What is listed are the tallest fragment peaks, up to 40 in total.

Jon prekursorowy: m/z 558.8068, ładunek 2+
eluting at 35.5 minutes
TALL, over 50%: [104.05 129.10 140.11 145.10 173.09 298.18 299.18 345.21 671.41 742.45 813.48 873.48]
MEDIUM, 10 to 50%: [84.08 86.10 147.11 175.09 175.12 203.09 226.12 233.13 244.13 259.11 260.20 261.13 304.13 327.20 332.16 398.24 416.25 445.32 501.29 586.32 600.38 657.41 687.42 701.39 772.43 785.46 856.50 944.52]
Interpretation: TAMAAAK[Propionyl]APTK
Estimated probability: 0.90
Runners-up: none
Formula: C48H85N13O15S
Calculated mass: 1115.6009 Da
Error: -1.6 ppm
Intensity explained: 52%
Bonds covered: 7 of 10
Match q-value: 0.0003
Protein match: Large ribosomal subunit protein eL24 (RPL24, P83731)
Order not shown by the fragments: T1-A2, A6-K7, P9-T10
Fragment ions: 147.11 y1, 345.21 y3, 416.25 y4, 671.41 y6, 742.45 y7, 813.48 y8, 944.52 y9, 173.09 b2, 304.13 b3, 129.10 y1-H2O, 327.20 y3-H2O, 398.24 y4-H2O, 145.10 a2, 175.09 int. AM-CO, 203.09 int. AM, 84.08 imm K-NH3, 104.05 imm M

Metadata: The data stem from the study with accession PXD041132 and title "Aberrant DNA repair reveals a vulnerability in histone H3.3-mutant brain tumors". The sample was sourced from Homo sapiens. Sample conditions: strain: U2OS; material: cells (histone gel bands from total extract). Peptides were produced with trypsin as the protease. The instrument in this experiment was Q Exactive HF; ions were fragmented by HCD.